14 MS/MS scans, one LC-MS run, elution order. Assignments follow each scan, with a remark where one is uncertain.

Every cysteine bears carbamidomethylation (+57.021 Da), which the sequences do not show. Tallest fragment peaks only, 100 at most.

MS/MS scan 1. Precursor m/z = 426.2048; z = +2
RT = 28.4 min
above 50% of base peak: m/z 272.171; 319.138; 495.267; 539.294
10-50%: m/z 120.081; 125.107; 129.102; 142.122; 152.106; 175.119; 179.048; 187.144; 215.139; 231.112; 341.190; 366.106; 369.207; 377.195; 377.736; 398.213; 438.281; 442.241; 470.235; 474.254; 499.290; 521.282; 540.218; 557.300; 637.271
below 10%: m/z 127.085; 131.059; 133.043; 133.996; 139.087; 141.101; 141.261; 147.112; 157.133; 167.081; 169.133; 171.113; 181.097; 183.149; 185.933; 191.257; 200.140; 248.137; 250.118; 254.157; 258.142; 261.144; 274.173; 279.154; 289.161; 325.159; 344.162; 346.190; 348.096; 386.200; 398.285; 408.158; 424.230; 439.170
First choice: LTPTS(+79.97)PR
Assignment confidence: high, 99%
Modifications: phosphorylation on S5; Chemical formula: C33H59N10O14P; Intensity explained: 50%; Residues whose order the peaks leave open: L1-T2
Fragment ions:
mz,ion
175.12,y1
187.14,a2
215.14,b2
272.17,y2
319.14,y5^2
341.19,y3-H3PO4
348.10,internal PTS(+79.97)-H2O
366.11,internal PTS(+79.97)
439.17,y3
442.24,y4-H3PO4
539.29,y5-H3PO4
540.22,y4
637.27,y5

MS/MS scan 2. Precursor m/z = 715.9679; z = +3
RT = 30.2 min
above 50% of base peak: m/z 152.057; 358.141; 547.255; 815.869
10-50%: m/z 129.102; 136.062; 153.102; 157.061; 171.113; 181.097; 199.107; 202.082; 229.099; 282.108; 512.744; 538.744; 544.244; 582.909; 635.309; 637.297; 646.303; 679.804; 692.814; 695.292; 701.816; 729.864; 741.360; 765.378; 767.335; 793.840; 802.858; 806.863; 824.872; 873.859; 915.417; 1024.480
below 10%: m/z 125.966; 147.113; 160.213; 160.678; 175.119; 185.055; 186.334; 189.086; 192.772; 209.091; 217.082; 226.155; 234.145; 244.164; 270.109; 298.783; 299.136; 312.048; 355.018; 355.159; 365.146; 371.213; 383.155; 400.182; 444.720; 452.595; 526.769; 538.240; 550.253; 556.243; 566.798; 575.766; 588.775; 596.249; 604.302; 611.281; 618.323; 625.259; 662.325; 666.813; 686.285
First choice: SNPTPMEPTS(+79.97)PGEHQQNSK
Assignment confidence: high, 98%
Modifications: phosphorylation on S10; Chemical formula: C84H133N26O36PS; Intensity explained: 42%; Residues whose order the peaks leave open: S1-N2, P5-E7, P8-T9, P11-E13, Q15-N17
Fragment ions:
mz,ion
129.10,y1-H2O
147.11,y1
185.06,b2-NH3
202.08,b2
234.15,y2
282.11,b3-NH3
299.14,b3
358.14,internal PME
383.16,b4-NH3
400.18,b4
512.74,y9^2
547.26,y10-H3PO4^2
556.24,internal PTPME
596.25,y10^2
604.30,y5
646.30,y12-H3PO4^2
686.29,y12-H2O^2
695.29,y12^2
741.36,y6
824.87,y15-H3PO4^2
873.86,y15^2
1024.48,y9

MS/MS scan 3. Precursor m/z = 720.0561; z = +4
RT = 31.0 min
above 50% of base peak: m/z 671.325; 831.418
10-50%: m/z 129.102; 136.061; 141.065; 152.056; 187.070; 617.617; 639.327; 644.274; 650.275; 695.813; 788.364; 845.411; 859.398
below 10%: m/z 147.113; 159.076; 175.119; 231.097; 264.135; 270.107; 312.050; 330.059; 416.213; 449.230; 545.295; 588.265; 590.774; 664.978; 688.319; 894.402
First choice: ADTEGKS(+79.97)PSHSSSNRPFT(+79.97)PPTSTGGSK
Assignment confidence: very low, 15%
Runners-up: ADTEGKS(+79.97)PSHSSS(+79.97)NRPFTPPTSTGGSK (very low, 10%); ADTEGKS(+79.97)PSHSS(+79.97)SNRPFTPPTSTGGSK (very low, 10%); ADTEGKS(+79.97)PSHS(+79.97)SSNRPFTPPTSTGGSK (very low, 5%)
Localization is not certain.
Fragment ions for the first candidate:
mz,ion
129.10,y1-H2O
147.11,y1
159.08,a2
187.07,b2
270.11,b3-H2O
416.21,y9^2
449.23,y5
831.42,y9
845.41,y17-H3PO4^2
894.40,y17^2

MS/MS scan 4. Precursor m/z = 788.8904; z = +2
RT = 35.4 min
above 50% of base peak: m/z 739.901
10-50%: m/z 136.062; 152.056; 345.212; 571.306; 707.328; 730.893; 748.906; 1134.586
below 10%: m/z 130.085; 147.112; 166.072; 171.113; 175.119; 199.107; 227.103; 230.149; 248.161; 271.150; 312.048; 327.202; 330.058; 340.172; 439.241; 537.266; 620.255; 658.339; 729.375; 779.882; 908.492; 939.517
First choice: RNS(+79.97)VTPLASPEPTK
Assignment confidence: high, 98%
Modifications: phosphorylation on S3; Chemical formula: C64H110N19O25P; Intensity explained: 74%; Residues whose order the peaks leave open: R1-N2, S3-T5, P6-L7, P10-E11
Fragment ions:
mz,ion
130.09,y1-NH3
147.11,y1
171.11,internal TP-CO
199.11,internal TP
227.10,internal PE
230.15,y2-H2O
248.16,y2
271.15,b2
327.20,y3-H2O
340.17,b3-H3PO4
345.21,y3
439.24,b4-H3PO4
571.31,y5
620.26,b5-H2O
658.34,y6
707.33,b13-NH3^2
729.38,y7
739.90,p-H3PO4^2
779.88,p-H2O^2
908.49,b9-H3PO4
939.52,y9
1134.59,b11-H3PO4

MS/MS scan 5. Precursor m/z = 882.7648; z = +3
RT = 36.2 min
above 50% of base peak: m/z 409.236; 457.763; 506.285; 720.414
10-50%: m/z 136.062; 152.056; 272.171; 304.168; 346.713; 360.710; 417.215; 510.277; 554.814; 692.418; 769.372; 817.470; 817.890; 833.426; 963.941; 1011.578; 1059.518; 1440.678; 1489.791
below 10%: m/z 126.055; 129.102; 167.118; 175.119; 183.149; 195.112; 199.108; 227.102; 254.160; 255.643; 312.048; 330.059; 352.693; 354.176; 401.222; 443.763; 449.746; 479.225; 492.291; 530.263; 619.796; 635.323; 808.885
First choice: RPGAQPLPPPPPSQS(+79.97)PEPTEPHPR
Assignment confidence: fairly high, 85%
Runners-up: RPGAQPLPPPPPS(+79.97)QSPEPTEPHPR (very low, 10%)
Localization is not certain.
Modifications: phosphorylation on S15; Chemical formula: C114H177N34O37P; Intensity explained: 74%; Residues whose order the peaks leave open: R1-P2, G3-Q5, P12-S15, P16-E17, P18-T19, P21-H22
Fragment ions for the first candidate:
mz,ion
167.12,internal PP-CO
175.12,y1
195.11,internal PP
199.11,internal PT
227.10,internal PE
254.16,b2
255.64,b5^2
272.17,y2
304.17,b6^2
354.18,internal PGAQ
360.71,b7^2
417.22,y7^2
457.76,b9^2
506.29,y4
510.28,b5
530.26,y9^2
554.81,b11^2
635.32,y5
692.42,a7
720.41,b7
769.37,y14-H3PO4^2
817.47,b8
817.89,y15-H3PO4^2
833.43,y7
963.94,y17^2
1011.58,b10
1059.52,y9
1440.68,y13-H3PO4
1489.79,b15-H3PO4

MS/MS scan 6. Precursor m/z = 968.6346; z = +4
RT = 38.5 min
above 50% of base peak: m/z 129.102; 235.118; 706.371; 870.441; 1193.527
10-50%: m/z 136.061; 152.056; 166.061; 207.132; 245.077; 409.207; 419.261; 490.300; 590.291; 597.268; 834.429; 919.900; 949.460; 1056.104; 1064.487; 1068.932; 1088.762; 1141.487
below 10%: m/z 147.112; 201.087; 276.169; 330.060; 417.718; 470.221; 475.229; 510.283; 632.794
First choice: FKPHPSNMMS(+79.97)KLSS(+79.97)EDEEEDEAEDDQSEASGKK
Assignment confidence: very low, 15%
Runners-up: FKPHPSNMMS(+79.97)KLS(+79.97)SEDEEEDEAEDDQSEASGKK (very low, 15%); FKPHPSNMMSKLS(+79.97)S(+79.97)EDEEEDEAEDDQSEASGKK (very low, 15%); FKPHPS(+79.97)NMMSKLSS(+79.97)EDEEEDEAEDDQSEASGKK (very low, 15%)
Localization is not certain.
Fragment ions for the first candidate:
mz,ion
129.10,y1-H2O
147.11,y1
201.09,internal EA
235.12,internal PH
245.08,internal ED
276.17,b2
409.21,y8-NH3^2
417.72,y8^2
419.26,y4
470.22,b8^2
475.23,y9^2
490.30,y5
510.28,b4
597.27,y11^2
632.79,y12^2
706.37,y7
834.43,y8
949.46,y9
1064.49,y10
1068.93,b18-H3PO4^2
1193.53,y11

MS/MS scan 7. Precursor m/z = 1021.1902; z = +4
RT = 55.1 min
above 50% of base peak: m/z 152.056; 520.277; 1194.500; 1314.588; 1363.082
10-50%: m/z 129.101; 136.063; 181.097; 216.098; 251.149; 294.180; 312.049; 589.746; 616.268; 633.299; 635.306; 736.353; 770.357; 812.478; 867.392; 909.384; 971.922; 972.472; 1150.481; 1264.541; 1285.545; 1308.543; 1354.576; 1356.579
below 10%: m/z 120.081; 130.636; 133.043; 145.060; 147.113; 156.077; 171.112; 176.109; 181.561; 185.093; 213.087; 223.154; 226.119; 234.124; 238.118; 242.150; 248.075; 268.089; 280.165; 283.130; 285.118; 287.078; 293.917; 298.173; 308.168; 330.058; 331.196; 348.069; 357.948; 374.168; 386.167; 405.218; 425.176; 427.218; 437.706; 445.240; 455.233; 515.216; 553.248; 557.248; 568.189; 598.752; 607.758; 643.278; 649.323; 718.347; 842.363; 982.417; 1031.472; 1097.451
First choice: LHGPTETSSCSGAAPTVEMDEELHYAS(+79.97)LNFHGMNPSK
Assignment confidence: low, 60%
Runners-up: LHGPTETSSCSGAAPTVEMDEELHY(+79.97)ASLNFHGMNPSK (very low, 25%)
Localization is not certain.
Fragment ions for the first candidate:
mz,ion
120.08,imm F
129.10,y1-H2O
133.04,imm C(cam)
147.11,y1
216.10,internal SGA
223.15,a2
251.15,b2
280.17,internal PTV-H2O
298.17,internal PTV
308.17,b3
331.20,y3
405.22,b4
427.22,internal PTVE
445.24,y4
598.75,b12-H2O^2
607.76,b12^2
616.27,y6-NH3
633.30,y6
635.31,b6
643.28,b13^2
718.35,b7-H2O
736.35,b7
770.36,y7
909.38,y23^3
1031.47,y9
1150.48,y19^2
1264.54,y21^2
1285.55,b13
1314.59,y23-H3PO4^2
1354.58,y23-H2O^2
1356.58,b14

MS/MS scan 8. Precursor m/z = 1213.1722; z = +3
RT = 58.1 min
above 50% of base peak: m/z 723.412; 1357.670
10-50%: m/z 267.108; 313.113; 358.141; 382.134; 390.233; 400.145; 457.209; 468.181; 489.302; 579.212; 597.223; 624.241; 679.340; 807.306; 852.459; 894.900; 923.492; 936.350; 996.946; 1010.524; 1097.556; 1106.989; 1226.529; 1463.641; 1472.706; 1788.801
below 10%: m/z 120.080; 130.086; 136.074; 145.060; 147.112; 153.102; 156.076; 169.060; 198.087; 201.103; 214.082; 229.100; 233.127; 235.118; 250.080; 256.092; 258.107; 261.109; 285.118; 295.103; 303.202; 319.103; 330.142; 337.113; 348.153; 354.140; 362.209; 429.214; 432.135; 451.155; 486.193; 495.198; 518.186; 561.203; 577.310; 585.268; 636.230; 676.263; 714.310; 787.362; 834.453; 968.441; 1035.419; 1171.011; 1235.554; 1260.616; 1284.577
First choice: QGSGSS(+79.97)QPMEVQEGYGFGSGDDPYSSAEPHVSGVK
Assignment confidence: fairly high, 85%
Runners-up: QGSGS(+79.97)SQPMEVQEGYGFGSGDDPYSSAEPHVSGVK (very low, 10%)
Localization is not certain.
Modifications: phosphorylation on S6; Chemical formula: C150H222N41O61PS; Intensity explained: 68%; Residues whose order the peaks leave open: Q1-G4, S5-Q7, P8-E13, G14-Y15, G18-D21, P29-H30, G33-V34
Fragment ions for the first candidate:
mz,ion
120.08,imm F
130.09,y1-NH3
136.07,imm Y
145.06,internal GS
147.11,y1
169.06,b2-NH3
201.10,internal PM-CO
229.10,internal PM
235.12,internal PH
256.09,b3-NH3
258.11,internal QE
303.20,y3
313.11,b4-NH3
330.14,b4
348.15,internal PYS
358.14,internal PME
362.21,y7^2
390.23,y4
400.15,b5-NH3
457.21,internal PMEV
486.19,b6-H3PO4
489.30,y5
577.31,internal PHVSGV
585.27,internal PMEVQ
679.34,y13^2
714.31,internal PMEVQE
723.41,y7
852.46,y8
894.90,y18^2
923.49,y9
968.44,y19^2
996.95,y20^2
1010.52,y10
1097.56,y11
1106.99,y22^2
1226.53,y24-H2O^2
1260.62,y12
1357.67,y13
1463.64,y28^2
1472.71,y14
1788.80,y18

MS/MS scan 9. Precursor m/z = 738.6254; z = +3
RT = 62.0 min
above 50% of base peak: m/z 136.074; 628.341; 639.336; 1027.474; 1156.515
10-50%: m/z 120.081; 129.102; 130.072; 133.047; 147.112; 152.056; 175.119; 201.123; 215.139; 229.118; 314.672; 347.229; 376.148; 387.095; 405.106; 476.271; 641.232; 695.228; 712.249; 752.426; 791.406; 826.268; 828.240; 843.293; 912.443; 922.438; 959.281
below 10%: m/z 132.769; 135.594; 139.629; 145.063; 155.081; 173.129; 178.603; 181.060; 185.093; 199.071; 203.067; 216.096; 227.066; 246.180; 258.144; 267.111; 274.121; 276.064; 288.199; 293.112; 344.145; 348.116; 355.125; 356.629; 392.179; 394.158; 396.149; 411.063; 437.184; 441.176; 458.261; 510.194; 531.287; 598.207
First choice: DSSS(+79.97)QENMVEDCLYETVK
Assignment confidence: low, 55%
Runners-up: DSS(+79.97)SQENMVEDCLYETVK (low, 40%)
Localization is not certain.
Fragment ions for the first candidate:
mz,ion
129.10,y1-H2O
136.07,imm Y
147.11,y1
173.13,internal TV-CO
201.12,internal TV
203.07,b2
246.18,y2
274.12,internal CL
276.06,internal DC
293.11,internal YE
344.15,internal VED
347.23,y3
376.15,internal YET-H2O
387.10,internal EDC-H2O
394.16,internal YET
405.11,internal EDC
437.18,internal CLY
458.26,y4-H2O
476.27,y4
639.34,y5
752.43,y6
828.24,b7
912.44,y7
959.28,b8
1027.47,y8
1156.52,y9
Probably mixed in: DLYANTVLSGGTTMYPGIADR, 3+, precursor 739.03. Ions: y1 175.12, b2 229.12, b3 392.18, y5 531.29, y6 628.34, y7 791.41, y8 922.44

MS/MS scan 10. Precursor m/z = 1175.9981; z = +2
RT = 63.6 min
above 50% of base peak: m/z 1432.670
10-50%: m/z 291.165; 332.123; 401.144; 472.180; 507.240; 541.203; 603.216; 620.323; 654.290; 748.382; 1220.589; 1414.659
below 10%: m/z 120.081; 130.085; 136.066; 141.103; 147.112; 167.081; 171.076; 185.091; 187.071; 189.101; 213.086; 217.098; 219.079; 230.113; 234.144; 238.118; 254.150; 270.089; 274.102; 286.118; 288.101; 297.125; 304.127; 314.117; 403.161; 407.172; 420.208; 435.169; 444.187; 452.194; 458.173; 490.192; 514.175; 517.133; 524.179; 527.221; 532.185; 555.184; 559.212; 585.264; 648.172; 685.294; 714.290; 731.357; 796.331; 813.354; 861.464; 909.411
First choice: MSS(+79.97)FDASLPDMNNLQISEGSK
Assignment confidence: fairly high, 85%
Runners-up: MS(+79.97)SFDASLPDMNNLQISEGSK (very low, 5%); MSSFDAS(+79.97)LPDMNNLQISEGSK (very low, 5%)
Localization is not certain.
Modifications: phosphorylation on S3; Chemical formula: C94H152N25O39PS2; Intensity explained: 53%; Residues whose order the peaks leave open: M1-S2, S3-D5, A6-L8, P9-D10, M11-N13
Fragment ions for the first candidate:
mz,ion
120.08,imm F
130.09,y1-NH3
147.11,y1
185.09,internal PD-CO
187.07,internal DA
213.09,internal PD
219.08,b2
234.14,y2
274.10,internal DAS
288.10,b3-H3PO4
291.17,y3
420.21,y4
435.17,b4-H3PO4
507.24,y5
517.13,internal SS(+79.97)FD
620.32,y6
648.17,b5
685.29,internal PDMNNL
731.36,y7-NH3
748.38,y7
861.46,y8
1220.59,y11
1414.66,y13-H2O
1432.67,y13

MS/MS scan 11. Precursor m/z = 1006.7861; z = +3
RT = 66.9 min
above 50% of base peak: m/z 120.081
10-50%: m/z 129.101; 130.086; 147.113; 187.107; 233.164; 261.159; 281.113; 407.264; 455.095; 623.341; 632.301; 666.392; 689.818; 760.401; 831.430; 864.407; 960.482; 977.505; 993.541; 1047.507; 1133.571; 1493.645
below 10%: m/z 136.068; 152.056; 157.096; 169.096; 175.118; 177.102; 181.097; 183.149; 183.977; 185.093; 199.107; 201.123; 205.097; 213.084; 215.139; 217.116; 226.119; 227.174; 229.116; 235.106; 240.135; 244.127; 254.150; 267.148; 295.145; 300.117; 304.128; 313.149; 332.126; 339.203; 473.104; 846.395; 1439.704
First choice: FISDKDASIVGFFDDS(+79.97)FSEAHSEFLK
Assignment confidence: fairly high, 95%
Modifications: phosphorylation on S16; Chemical formula: C135H193N30O47P; Intensity explained: 73%; Residues whose order the peaks leave open: F1-I2, S3-S8, V10-G11, F12-F17, S22-E23, F24-L25
Fragment ions:
mz,ion
120.08,imm F
129.10,y1-H2O
130.09,y1-NH3
147.11,y1
157.10,internal VG
177.10,internal GF-CO
201.12,internal IS
205.10,internal GF
233.16,a2
235.11,internal FS
244.13,internal DK
261.16,b2
267.15,internal FF-CO
295.15,internal FF
407.26,y3
623.34,y5
632.30,y11-H3PO4^2
689.82,y12-H3PO4^2
760.40,y6
831.43,y7
846.40,b8-H2O
864.41,b8
960.48,y8
977.51,b9
1047.51,y9
1133.57,b11
1493.65,y13-H3PO4

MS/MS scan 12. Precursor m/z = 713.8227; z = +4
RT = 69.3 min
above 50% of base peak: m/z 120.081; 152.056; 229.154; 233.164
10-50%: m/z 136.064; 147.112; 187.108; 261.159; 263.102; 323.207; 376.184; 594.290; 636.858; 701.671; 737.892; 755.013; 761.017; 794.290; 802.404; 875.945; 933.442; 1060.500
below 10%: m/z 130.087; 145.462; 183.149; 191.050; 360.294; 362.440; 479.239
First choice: LFDVCGS(+79.97)QDFESDLDRLKEEIEK
Assignment confidence: fairly high, 90%
Modifications: phosphorylation on S7; Chemical formula: C119H187N30O47PS; Intensity explained: 50%; Residues whose order the peaks leave open: L1-F2, V4-Q8, S12-D13, L14-E22
Fragment ions:
mz,ion
120.08,imm F
130.09,y1-NH3
147.11,y1
233.16,a2
261.16,b2
263.10,internal FD
376.18,b3
636.86,y10^2
737.89,y12^2
802.40,y13^2
875.95,y14^2
933.44,y15^2
1060.50,y18-H3PO4^2

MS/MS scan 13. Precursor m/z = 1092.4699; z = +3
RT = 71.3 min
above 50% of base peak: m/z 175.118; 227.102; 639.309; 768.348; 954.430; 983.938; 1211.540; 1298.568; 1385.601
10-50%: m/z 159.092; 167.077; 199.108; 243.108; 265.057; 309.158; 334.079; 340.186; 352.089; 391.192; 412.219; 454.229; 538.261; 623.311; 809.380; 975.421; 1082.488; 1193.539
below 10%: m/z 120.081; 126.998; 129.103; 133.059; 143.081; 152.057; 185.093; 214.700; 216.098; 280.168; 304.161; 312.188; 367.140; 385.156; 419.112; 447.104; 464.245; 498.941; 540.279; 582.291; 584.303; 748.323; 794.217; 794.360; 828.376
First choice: S(+79.97)PSMPSLNQTWPELNQSSEQWETFSER
Assignment confidence: medium, 75%
Runners-up: SPS(+79.97)MPSLNQTWPELNQSSEQWETFSER (very low, 15%); SPSMPS(+79.97)LNQTWPELNQSSEQWETFSER (very low, 5%)
Localization is not certain.
Fragment ions for the first candidate:
mz,ion
120.08,imm F
159.09,imm W
175.12,y1
185.09,internal PS
199.11,internal PE-CO
216.10,internal QS
227.10,internal PE
243.11,internal NQ
265.06,b2
304.16,y2
334.08,b3-H2O
340.19,internal PEL
352.09,b3
385.16,b4-H3PO4
391.19,y3
412.22,internal PSLN
454.23,internal PELN
538.26,y4
540.28,internal PSLNQ
582.29,internal PELNQ
639.31,y5
748.32,y12-H2O^2
768.35,y6
954.43,y7
975.42,y16-NH3^2
983.94,y16^2
1082.49,y8
1211.54,y9
1298.57,y10
1385.60,y11

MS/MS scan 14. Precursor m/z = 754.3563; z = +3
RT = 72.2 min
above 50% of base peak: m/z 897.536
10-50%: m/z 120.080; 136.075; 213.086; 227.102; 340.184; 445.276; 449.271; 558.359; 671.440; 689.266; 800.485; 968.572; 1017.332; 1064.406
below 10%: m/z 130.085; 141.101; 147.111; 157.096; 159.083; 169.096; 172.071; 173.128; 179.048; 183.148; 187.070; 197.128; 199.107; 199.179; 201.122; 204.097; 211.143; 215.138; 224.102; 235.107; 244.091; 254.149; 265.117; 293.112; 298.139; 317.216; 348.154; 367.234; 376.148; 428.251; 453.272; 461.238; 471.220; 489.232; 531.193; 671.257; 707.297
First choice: ASTFCGT(+79.97)PDYIAPEILQGLK
Assignment confidence: medium, 65%
Runners-up: AS(+79.97)TFCGTPDYIAPEILQGLK (very low, 15%); AST(+79.97)FCGTPDYIAPEILQGLK (very low, 5%)
Localization is not certain.
Fragment ions for the first candidate:
mz,ion
120.08,imm F
130.09,y1-NH3
136.08,imm Y
141.10,internal AP-CO
147.11,y1
169.10,internal AP
199.11,internal PE-CO
213.09,internal PD
227.10,internal PE
298.14,internal APE
317.22,y3
340.18,internal PEI
376.15,internal PDY
428.25,y4-NH3
445.28,y4
449.27,y8^2
489.23,internal PDYI
558.36,y5
671.44,y6
800.49,y7
897.54,y8
968.57,y9
1017.33,b9

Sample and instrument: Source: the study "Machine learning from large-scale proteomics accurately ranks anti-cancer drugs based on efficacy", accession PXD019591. The material is from Homo sapiens. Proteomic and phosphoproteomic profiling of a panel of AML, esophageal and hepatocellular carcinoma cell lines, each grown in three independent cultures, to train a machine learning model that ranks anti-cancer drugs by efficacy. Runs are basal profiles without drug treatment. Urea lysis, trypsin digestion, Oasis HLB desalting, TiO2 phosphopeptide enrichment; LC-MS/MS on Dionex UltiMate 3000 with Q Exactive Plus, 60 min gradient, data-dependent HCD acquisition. Sample details: material: cancer cell line. Cleaved with trypsin. Recorded on Q Exactive Plus.